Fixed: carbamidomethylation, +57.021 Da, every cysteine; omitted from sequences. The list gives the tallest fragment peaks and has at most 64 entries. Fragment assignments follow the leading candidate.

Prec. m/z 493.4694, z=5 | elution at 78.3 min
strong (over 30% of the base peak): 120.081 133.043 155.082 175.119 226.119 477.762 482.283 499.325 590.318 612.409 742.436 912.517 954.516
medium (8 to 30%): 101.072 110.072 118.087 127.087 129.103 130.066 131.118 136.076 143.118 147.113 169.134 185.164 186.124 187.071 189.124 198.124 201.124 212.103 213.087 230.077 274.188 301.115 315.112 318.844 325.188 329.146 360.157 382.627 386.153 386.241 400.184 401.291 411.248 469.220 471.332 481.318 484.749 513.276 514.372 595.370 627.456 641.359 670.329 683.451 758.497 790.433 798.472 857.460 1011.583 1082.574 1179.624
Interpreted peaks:
m/z 120.081: imm F
m/z 954.516: y8
m/z 133.043: imm C(cam)
m/z 155.082: internal-PG
m/z 477.762: y8^2
m/z 590.318: y11^2
m/z 499.325: b5
m/z 482.283: y4
m/z 226.119: internal-PGA
m/z 912.517: b9
m/z 742.436: y6
m/z 175.119: y1
m/z 612.409: b6
m/z 230.077: internal-DN
m/z 386.241: b4
m/z 857.460: y7
m/z 595.370: y5
m/z 213.087: internal-PD
m/z 315.112: internal-CPG
m/z 1082.574: y10
m/z 301.115: internal-ADN
m/z 411.248: y3
m/z 1011.583: b10
m/z 110.072: imm H
m/z 201.124: internal-TV
m/z 186.124: b2
m/z 798.472: b8
m/z 513.276: y9^2
m/z 481.318: b5-18
m/z 360.157: internal-PDF
m/z 471.332: a5
m/z 1179.624: y11
m/z 127.087: internal-PG-28
m/z 400.184: internal-ADNV
m/z 274.188: y2
m/z 187.071: internal-AD
m/z 683.451: b7
m/z 318.844: y8^3
m/z 670.329: y12^2
m/z 329.146: internal-DNV
Call: KGTVLLADNVICPGAPDFLAHVR
Certainty: 99%
Other candidates: none close
PTMs: only the fixed ones | Molecular formula: C110H179N31O31S | Bonds covered: 20 of 22 | From protein: Catechol O-methyltransferase (COMT, P21964) | Residues: 212-234 | Species: Homo sapiens

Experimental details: The analysed material came from Homo sapiens. Sample details: material: liver tissue; method: LC-MS/MS, Q Exactive HF. enzyme=trypsin. The data were collected using HCD fragmentation.